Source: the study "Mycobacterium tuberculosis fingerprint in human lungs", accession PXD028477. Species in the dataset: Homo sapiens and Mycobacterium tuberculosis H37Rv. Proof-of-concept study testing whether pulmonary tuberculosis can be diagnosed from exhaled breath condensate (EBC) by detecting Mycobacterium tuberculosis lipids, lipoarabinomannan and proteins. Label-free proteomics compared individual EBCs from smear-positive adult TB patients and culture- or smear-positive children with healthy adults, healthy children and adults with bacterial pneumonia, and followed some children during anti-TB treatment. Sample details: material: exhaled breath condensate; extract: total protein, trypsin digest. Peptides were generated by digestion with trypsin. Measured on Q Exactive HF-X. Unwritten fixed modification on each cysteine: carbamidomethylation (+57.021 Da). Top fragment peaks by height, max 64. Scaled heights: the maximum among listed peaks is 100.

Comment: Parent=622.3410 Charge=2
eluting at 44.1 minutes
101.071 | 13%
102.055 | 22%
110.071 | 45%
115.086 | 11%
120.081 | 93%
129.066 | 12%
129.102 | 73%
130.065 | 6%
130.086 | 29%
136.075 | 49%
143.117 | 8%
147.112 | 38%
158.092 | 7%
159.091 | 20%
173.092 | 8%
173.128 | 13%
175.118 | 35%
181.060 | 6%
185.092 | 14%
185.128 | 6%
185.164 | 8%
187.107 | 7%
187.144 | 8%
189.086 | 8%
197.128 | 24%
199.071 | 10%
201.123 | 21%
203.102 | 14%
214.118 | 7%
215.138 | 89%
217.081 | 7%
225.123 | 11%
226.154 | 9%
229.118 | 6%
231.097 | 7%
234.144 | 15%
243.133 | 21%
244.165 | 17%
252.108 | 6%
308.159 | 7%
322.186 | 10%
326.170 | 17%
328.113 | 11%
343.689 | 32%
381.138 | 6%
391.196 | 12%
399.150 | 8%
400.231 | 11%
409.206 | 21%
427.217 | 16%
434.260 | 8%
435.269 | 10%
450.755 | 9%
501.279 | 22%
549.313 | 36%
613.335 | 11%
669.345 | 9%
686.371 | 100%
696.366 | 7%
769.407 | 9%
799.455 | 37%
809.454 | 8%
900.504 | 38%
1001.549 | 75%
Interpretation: EITTIHNLFR
Probability: 99%
Molecular formula: C56H90N16O16 | Calculated mass: 1242.6721 Da | Intensity explained: 59% | Cleavages seen: 8 of 9 | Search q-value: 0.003 | Taxon: Homo sapiens | Peptide ends: one end was not made by the enzyme | Stretches of unproven order: E1-I2
Peak annotations:
102.06	a1
110.07	imm H
120.08	imm F
158.09	y1-NH3
175.12	y1
185.09	int(TT-H2O)
203.10	int(TT)
215.14	a2
225.12	b2-H2O
243.13	b2
252.11	int(HN)
322.19	y2
326.17	b3-H2O
343.69	y5^2+
400.23	y6^2+
427.22	b4-H2O
435.27	y3
450.76	y7^2+
501.28	y8^2+
549.31	y4
613.34	prec-H2O^2+
669.35	y5-NH3
686.37	y5
799.46	y6
900.50	y7
1001.55	y8